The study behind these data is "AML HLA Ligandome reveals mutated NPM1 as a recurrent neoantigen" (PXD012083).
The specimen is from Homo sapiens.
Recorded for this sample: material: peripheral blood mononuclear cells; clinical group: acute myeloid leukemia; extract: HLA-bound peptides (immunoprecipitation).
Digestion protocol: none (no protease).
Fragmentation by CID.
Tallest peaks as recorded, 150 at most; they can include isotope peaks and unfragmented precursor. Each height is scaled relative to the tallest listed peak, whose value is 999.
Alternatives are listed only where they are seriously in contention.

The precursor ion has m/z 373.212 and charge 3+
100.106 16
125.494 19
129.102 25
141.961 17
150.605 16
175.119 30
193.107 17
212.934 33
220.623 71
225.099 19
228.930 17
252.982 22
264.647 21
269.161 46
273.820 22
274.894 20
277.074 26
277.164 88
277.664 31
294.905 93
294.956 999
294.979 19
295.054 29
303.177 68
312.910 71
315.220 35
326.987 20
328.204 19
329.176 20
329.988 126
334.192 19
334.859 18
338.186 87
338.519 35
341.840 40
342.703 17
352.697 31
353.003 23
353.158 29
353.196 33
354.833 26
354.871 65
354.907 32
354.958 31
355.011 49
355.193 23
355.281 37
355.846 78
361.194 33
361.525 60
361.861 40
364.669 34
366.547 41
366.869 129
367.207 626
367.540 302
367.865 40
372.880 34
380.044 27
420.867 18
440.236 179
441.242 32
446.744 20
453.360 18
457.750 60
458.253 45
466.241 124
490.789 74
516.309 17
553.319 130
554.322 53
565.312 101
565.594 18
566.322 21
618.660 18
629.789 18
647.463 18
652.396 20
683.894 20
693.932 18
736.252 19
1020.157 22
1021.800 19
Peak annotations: 367.21 = p-H2O(3+), 367.54 = p-H2O(3+) 13C, 440.24 = y(3), 553.32 = y(4), 466.24 = b(4), 565.31 = b(5), 277.16 = y(4)(2+), 490.79 = y(8)(2+), 220.62 = y(3)(2+), 303.18 = y(2), 554.32 = y(4) 13C, 441.24 = y(3) 13C, 277.66 = y(4)(2+) 13C, 175.12 = y(1), 353.16 = b(3), 652.40 = y(5), 225.10 = b(2)
Call: HSQLVIHQR
Conf.: very strong
Modified residues: none
Share of listed intensity explained: 38%
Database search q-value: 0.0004
Protein: Zinc finger protein 268 (ZNF268, Q14587)
Residues: 344-352
Taxon: Homo sapiens
Neutral mass: 1116.614 Da